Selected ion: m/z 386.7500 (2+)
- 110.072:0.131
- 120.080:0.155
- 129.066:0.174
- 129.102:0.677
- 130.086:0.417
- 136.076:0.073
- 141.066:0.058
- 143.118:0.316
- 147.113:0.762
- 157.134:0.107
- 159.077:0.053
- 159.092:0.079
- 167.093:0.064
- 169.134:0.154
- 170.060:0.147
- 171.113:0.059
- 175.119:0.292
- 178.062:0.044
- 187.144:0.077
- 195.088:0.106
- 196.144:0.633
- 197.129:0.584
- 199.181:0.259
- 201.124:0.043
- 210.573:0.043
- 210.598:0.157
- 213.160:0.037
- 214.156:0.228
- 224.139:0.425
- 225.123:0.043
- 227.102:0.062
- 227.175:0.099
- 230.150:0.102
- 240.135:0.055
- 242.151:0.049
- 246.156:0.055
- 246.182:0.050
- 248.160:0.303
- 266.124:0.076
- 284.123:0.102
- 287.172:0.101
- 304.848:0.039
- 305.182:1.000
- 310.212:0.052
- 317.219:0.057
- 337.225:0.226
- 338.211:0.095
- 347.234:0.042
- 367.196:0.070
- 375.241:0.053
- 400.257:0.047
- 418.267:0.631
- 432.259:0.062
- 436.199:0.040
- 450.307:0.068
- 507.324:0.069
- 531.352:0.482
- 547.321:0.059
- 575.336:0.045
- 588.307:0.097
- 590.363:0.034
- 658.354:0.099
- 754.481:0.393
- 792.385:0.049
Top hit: QIIIGTK (0.99)
Formula: C35H65N9O10 | Calculated mass: 771.4854 Da | Bond coverage: 5 of 6 | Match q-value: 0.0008 | Protein match: DNA gyrase subunit A (gyrA, P05653) | Precursor neutral mass: 771.485 Da | Residues whose order the peaks leave open: Q1-I2
Fragment matches: y(1)-H2O (129.102), y(1)-NH3 (130.086), internal-GT-H2O (141.066), internal-IG-CO (143.118), y(1) (147.113), internal-GT (159.077), internal-IG (171.113), internal-II-CO (199.181), y(4)-NH3 2+ (201.124), a(2) (214.156), b(2)-H2O (224.139), b(2)-NH3 (225.123), internal-II (227.175), y(2)-H2O (230.150), b(2) (242.151), y(2) (248.160), y(3)-H2O (287.172), y(3) (305.182), b(3)-H2O (337.225), b(3)-NH3 (338.211), y(4)-H2O (400.257), y(4) (418.267), b(4)-H2O (450.307), b(5)-H2O (507.324), y(5) (531.352)

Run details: The sample derives from Bacillus subtilis subsp. subtilis str. 168. Sample details: strain: 168. The proteins were cleaved with trypsin. Analysis was carried out on Q Exactive.